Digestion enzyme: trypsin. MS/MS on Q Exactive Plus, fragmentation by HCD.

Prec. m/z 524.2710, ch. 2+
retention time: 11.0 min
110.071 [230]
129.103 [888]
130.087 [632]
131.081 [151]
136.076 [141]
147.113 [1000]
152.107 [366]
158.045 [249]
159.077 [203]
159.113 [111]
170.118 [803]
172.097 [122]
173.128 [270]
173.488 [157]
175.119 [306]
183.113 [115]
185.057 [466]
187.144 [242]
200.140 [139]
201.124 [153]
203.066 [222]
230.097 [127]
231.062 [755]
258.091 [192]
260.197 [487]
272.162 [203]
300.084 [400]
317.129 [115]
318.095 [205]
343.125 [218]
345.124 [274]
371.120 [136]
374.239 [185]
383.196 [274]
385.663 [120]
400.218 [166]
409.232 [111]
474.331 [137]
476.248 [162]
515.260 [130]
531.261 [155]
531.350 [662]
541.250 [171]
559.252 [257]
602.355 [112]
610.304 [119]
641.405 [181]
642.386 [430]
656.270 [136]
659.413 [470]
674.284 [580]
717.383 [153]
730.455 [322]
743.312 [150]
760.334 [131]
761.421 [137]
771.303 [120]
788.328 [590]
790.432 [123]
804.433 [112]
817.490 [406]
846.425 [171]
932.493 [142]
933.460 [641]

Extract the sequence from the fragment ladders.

A neutral mass of 1046.527 Da follows from the precursor at m/z 524.2710 with charge 2+.

y series (read from the C-terminus; start 19.018, water plus a proton):
y1 147.113: +128.095 = K
y2 260.197: +113.084 = L/I
y 474.331: +214.134 = a gap that may be L/I + T (this step gives no order)
y 531.350: +57.019 = G
y 659.413: +128.063 = Q
y 730.455: +71.042 = A
y 817.490: +87.035 = S
Final y -> MH+: 230.04 = perhaps D + D

Start at 1.007 (a proton) and follow the b series from the N-terminus:
b2 231.062: +230.055 = perhaps D + D
b3 318.095: +87.033 = S

Together the steps give {230.055}SAQG{214.134}LK, with each open stretch written as its mass. I and L are not distinguished.

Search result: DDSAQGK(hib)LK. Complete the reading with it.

230.055 = DD (calculated 230.054)
214.134 = K(hib) (calculated 214.132)
Total: 1046.524 Da calculated, 1046.527 Da from the precursor.

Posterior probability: 90%
What each peak is:
147.11: y1
260.20: y2
474.33: y3
531.35: y4
659.41: y5
730.46: y6
817.49: y7
932.49: y8
231.06: b2
318.10: b3
129.10: y1-18
130.09: y1-17
642.39: y5-17
300.08: b3-18
371.12: b4-18
203.07: a2
515.26: p-18^2
131.08: internal SA-28
159.08: internal SA
272.16: internal GK(hib)
400.22: internal QGK(hib)